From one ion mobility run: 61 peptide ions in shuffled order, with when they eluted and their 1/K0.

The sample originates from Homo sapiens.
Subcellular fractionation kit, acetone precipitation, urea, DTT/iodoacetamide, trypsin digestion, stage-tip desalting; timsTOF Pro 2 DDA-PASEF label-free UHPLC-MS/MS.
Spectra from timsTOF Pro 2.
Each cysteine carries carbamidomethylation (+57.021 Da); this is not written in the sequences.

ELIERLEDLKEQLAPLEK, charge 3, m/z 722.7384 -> 1/K0 0.940, RT 43.0 min
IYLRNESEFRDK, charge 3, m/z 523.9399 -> 1/K0 0.797, RT 12.2 min
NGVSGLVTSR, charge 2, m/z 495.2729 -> 1/K0 0.802, RT 14.2 min
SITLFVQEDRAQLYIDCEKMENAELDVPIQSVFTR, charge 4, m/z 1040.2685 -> 1/K0 1.107, RT 50.2 min
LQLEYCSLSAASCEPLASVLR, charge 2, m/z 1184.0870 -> 1/K0 1.279, RT 47.3 min
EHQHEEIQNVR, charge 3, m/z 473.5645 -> 1/K0 0.769, RT 7.3 min
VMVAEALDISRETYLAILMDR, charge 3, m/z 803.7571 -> 1/K0 1.053, RT 51.6 min
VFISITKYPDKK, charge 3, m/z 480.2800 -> 1/K0 0.767, RT 18.3 min
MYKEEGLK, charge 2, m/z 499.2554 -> 1/K0 0.845, RT 8.1 min
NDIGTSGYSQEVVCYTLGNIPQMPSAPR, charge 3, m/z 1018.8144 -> 1/K0 1.018, RT 46.4 min
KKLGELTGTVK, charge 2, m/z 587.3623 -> 1/K0 0.892, RT 8.8 min
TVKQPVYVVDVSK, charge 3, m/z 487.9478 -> 1/K0 0.767, RT 18.6 min
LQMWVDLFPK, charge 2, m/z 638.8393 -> 1/K0 0.927, RT 48.5 min
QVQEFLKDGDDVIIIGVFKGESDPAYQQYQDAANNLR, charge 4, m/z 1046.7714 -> 1/K0 1.007, RT 47.2 min
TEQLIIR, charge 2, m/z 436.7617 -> 1/K0 0.778, RT 17.2 min
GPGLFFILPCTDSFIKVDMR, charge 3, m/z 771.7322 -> 1/K0 0.968, RT 51.9 min
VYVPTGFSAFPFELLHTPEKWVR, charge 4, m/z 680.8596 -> 1/K0 0.943, RT 50.8 min
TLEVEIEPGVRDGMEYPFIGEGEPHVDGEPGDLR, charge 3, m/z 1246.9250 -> 1/K0 1.132, RT 43.9 min
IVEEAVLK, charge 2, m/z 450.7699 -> 1/K0 0.792, RT 21.1 min
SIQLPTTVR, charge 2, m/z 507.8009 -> 1/K0 0.819, RT 23.6 min
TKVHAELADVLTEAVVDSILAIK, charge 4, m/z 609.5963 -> 1/K0 0.940, RT 53.1 min
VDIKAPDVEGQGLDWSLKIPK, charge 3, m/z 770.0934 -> 1/K0 1.019, RT 40.7 min
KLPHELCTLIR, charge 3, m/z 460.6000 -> 1/K0 0.768, RT 22.0 min
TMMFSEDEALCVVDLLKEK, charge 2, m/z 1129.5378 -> 1/K0 1.330, RT 50.0 min
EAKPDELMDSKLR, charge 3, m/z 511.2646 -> 1/K0 0.819, RT 15.3 min
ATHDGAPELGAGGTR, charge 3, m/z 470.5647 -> 1/K0 0.741, RT 9.1 min
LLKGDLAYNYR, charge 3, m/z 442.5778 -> 1/K0 0.750, RT 18.6 min
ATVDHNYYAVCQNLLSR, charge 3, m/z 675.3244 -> 1/K0 0.856, RT 27.8 min
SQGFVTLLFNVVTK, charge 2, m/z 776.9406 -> 1/K0 1.049, RT 51.9 min
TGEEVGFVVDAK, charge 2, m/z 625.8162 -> 1/K0 0.907, RT 24.4 min
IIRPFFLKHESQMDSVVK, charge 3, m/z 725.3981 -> 1/K0 0.893, RT 27.7 min
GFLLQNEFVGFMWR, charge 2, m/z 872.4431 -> 1/K0 1.101, RT 52.2 min
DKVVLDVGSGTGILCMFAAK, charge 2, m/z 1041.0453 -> 1/K0 1.203, RT 48.0 min
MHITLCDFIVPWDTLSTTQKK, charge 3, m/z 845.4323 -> 1/K0 1.017, RT 48.1 min
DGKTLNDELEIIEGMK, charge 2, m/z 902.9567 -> 1/K0 1.101, RT 41.4 min
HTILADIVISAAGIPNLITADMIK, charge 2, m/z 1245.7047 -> 1/K0 1.344, RT 54.2 min
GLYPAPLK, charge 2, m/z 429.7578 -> 1/K0 0.775, RT 21.4 min
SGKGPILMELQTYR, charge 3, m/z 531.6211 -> 1/K0 0.804, RT 29.0 min
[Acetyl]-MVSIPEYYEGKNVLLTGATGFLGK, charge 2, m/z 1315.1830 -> 1/K0 1.459, RT 51.7 min
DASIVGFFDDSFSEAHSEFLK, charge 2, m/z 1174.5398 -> 1/K0 1.327, RT 50.9 min
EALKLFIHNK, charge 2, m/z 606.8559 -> 1/K0 0.944, RT 17.1 min
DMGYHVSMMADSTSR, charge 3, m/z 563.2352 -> 1/K0 0.778, RT 22.3 min
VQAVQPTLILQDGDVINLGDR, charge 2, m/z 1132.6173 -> 1/K0 1.246, RT 46.6 min
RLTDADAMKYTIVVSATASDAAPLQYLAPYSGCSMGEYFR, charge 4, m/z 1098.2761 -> 1/K0 1.014, RT 50.5 min
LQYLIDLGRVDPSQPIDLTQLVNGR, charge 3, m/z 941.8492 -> 1/K0 1.028, RT 50.9 min
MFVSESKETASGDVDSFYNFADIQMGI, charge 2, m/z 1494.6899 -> 1/K0 1.363, RT 51.1 min
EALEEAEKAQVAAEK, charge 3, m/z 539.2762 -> 1/K0 0.817, RT 14.6 min
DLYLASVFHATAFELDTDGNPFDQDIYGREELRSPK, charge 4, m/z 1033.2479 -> 1/K0 1.168, RT 50.8 min
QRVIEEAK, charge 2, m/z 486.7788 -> 1/K0 0.820, RT 7.1 min
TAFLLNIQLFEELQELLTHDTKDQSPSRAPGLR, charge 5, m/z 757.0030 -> 1/K0 0.953, RT 52.7 min
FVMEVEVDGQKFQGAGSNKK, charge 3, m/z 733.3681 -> 1/K0 0.955, RT 24.4 min
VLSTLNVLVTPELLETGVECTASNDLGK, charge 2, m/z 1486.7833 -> 1/K0 1.419, RT 52.0 min
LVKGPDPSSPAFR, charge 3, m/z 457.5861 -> 1/K0 0.755, RT 15.8 min
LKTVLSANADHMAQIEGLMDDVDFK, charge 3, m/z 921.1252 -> 1/K0 1.022, RT 44.4 min
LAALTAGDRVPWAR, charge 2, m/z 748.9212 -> 1/K0 1.053, RT 29.1 min
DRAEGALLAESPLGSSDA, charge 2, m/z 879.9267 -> 1/K0 1.066, RT 35.3 min
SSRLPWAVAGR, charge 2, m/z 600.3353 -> 1/K0 0.886, RT 20.6 min
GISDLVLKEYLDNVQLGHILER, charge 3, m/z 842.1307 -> 1/K0 1.040, RT 50.3 min
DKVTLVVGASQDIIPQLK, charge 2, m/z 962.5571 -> 1/K0 1.170, RT 42.1 min
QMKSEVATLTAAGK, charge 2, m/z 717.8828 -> 1/K0 0.981, RT 13.9 min
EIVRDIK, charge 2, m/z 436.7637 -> 1/K0 0.769, RT 9.1 min